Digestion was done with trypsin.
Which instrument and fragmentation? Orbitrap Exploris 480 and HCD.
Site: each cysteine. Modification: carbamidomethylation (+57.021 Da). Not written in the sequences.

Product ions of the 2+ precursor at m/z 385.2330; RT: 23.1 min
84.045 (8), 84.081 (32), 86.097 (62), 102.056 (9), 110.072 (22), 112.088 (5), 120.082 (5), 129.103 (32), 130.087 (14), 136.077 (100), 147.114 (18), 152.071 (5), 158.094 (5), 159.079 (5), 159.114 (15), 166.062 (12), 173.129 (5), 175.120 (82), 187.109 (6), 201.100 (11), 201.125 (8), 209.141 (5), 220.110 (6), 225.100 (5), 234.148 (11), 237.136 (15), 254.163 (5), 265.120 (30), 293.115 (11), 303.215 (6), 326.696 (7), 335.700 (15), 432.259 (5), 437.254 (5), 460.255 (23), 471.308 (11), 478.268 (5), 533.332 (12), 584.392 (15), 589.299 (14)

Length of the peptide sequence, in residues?
Peptide length = 7 residues.

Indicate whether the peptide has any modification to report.
No.

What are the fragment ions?
m/z 147.114: y1 +K
m/z 234.148: y2 +S
m/z 533.332: y5 +SLV
m/z 335.700: y6^2 +H
m/z 237.136: b2 +VH
m/z 437.254: b4 +SL
m/z 129.103: y1-H2O
m/z 130.087: y1-NH3
m/z 326.696: y6-H2O^2
m/z 209.141: a2
m/z 84.081: imm(K-NH3)
m/z 86.097: imm(L/I)
m/z 110.072: imm(H)

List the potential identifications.
- VHSLVSK - 0.99

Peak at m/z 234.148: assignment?
That's y2 at m/z 234.148, in other words the last 2 residues (SK), charge 1+.